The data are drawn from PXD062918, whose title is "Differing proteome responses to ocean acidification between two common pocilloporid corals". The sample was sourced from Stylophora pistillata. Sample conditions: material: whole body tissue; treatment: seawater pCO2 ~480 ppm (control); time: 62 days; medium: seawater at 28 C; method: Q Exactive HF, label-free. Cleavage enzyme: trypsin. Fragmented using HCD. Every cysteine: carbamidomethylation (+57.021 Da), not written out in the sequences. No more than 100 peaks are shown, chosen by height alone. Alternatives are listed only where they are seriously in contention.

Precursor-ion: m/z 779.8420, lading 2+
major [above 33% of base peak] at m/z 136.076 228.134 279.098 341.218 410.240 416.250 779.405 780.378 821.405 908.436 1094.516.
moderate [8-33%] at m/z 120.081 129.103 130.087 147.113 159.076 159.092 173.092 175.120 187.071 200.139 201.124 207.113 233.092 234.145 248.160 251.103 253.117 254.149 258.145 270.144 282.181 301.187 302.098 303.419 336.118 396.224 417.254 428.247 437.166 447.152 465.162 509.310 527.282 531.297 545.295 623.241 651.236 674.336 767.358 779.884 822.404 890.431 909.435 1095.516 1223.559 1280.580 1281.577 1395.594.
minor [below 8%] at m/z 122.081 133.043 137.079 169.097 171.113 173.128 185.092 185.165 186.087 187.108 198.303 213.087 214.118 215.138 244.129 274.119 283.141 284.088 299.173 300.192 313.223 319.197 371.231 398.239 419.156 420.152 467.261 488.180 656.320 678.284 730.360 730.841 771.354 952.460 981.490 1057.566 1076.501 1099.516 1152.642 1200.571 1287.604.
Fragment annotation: y4 at 416.250, y8 at 908.436, Imm-Y at 136.076, y9 at 1094.516, b2 at 279.098, y7 at 821.405, y1-H2O at 129.103, b3 at 336.118, Imm-W at 159.092, y8 M+1 at 909.435, y9 M+1 at 1095.516, y11 at 1280.580, y6 at 674.336, a2 at 251.103, y1 at 147.113, b4 at 465.162, y3-H2O at 301.187, y5 at 545.295, Imm-F at 120.081, internal DGE at 302.098, a4 at 437.166, internal GE at 187.071, y2 at 248.160, y5-H2O at 527.282, y7 M+1 at 822.404, y4 M+1 at 417.254, y11 M+1 at 1281.577, internal GE-CO at 159.076, y10 at 1223.559, y12 at 1395.594, y1-NH3 at 130.087, internal PAT at 270.144, y8-H2O at 890.431, b5 at 651.236, internal AT at 173.092, b4-H2O at 447.152, y4-H2O at 398.239, y6-H2O at 656.320, internal PA at 169.097, internal WS at 274.119, internal DGEW at 488.180, Imm-Y M+1 at 137.079, y3 at 319.197, y9-H2O at 1076.501, internal DGE-H2O at 284.088
Possible peptides:
  YDGEWSFEEPATK | 0.99
Explained intensity: 60%
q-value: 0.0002
From protein: Calnexin (CANX, A0A2B4RT57)
Measured neutral mass: 1557.669 Da
Residues the ladder does not order: none